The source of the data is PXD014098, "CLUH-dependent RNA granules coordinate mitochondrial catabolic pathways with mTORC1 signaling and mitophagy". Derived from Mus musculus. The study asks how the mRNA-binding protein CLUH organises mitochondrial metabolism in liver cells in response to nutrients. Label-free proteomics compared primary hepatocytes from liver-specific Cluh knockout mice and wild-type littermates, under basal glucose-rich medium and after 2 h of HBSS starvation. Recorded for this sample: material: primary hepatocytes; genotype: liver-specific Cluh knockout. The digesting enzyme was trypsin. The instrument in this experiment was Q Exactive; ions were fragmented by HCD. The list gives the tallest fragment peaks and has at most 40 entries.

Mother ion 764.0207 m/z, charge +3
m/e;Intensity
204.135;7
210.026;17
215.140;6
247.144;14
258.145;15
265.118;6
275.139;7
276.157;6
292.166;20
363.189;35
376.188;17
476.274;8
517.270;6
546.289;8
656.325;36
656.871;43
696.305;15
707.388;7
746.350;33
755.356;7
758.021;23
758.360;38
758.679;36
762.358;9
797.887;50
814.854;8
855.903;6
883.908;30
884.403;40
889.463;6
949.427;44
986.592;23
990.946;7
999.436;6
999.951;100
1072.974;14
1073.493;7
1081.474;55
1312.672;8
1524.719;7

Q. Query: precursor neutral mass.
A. A neutral mass of 2289.040 Da follows from (m/z − 1.00728) × 3.

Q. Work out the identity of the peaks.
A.
  258.145 y2-H2O+
  265.118 internal-YT
  275.139 b2-NH3+
  276.157 y2+
  292.166 b2+
  363.189 y3+
  376.188 b3-NH3+
  476.274 y4+
  517.270 y8++
  656.325 y10++
  696.305 b6+
  758.021 prec-H2O+++
  758.360 prec-H2O+++ isotope
  762.358 y12++
  797.887 y13++
  814.854 b14++
  883.908 y15++
  884.403 y15++ isotope
  949.427 y16++
  990.946 y17-H2O++
  999.436 b17-NH3++
  999.951 y17++
  1072.974 y18-NH3++
  1081.474 y18++

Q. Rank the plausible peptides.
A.
* KYTMGDAPDYDRSQWLSEK, 99%

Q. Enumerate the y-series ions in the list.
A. y2, y3, y4, y8, y10, y12, y13, y15, y16, y17 and y18.